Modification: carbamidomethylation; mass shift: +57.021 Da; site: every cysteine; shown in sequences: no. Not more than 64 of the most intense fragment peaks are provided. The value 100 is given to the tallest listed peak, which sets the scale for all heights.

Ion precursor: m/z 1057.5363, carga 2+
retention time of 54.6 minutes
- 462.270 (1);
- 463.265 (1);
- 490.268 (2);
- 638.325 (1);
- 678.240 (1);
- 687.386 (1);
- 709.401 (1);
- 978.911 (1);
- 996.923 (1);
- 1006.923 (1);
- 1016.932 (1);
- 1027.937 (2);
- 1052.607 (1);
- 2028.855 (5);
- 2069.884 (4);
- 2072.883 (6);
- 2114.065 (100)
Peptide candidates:
  VINYITEEGKEEIAASYGK, probability 60%
  none of these, probability 40%
Assigned peaks:
462.270  a4
490.268  b4
709.401  y7
2114.065  prec

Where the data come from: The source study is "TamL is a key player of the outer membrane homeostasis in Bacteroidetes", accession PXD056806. The sample is from Flavobacterium johnsoniae. Proteins were subjected to digestion with trypsin. MS/MS acquired on timsTOF Pro.